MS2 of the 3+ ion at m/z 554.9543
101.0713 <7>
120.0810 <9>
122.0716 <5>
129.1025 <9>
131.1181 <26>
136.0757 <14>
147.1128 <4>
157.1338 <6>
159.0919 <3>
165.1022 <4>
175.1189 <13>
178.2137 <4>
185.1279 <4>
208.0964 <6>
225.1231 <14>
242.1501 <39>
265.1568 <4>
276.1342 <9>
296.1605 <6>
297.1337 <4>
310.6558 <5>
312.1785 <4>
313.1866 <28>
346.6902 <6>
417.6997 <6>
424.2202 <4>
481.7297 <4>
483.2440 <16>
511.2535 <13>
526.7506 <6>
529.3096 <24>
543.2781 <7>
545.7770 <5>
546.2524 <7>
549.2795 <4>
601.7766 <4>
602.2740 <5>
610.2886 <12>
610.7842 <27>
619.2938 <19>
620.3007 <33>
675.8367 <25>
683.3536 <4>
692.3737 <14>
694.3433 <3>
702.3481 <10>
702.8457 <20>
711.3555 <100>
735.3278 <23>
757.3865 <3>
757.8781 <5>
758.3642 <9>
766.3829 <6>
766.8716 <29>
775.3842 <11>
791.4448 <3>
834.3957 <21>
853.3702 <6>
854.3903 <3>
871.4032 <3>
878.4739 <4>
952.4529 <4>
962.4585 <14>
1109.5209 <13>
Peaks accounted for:
ion	m/z
Imm-Q	101.0713
Imm-F	120.0810
int(AL-CO)	157.1338
y1	175.1189
int(AL)	185.1279
b2-NH3	225.1231
b2	242.1501
int(QF)	276.1342
b3-NH3	296.1605
y5++	310.6558
y2	312.1785
b3	313.1866
y7++	417.6997
y8++	481.7297
y4	483.2440
precursor-NH3+++	549.2795
y10-H2O++	610.2886
y10++	619.2938
y5	620.3007
y11++	675.8367
y12-H2O++	702.3481
y12-NH3++	702.8457
y12++	711.3555
y6	735.3278
y13-H2O++	766.3829
y13-NH3++	766.8716
y13++	775.3842
y7	834.3957
y8	962.4585
y9	1109.5209
ID: LQALQFQVDHGNHR
Confidence: very strong
Modifications: none
Elemental formula: C72H111N25O21
Calculated mass: 1661.8386 Da
Precursor error: +1.5 ppm
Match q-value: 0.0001
Neutral mass: 1661.841 Da
Order taken from the database: G11-N12

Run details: Experimental condition: run type: standard; material: synthetic tryptic peptide pool. The mass spectrometer used was Orbitrap Fusion ETD, with HCD as the fragmentation method. Origin: chemical peptide synthesis.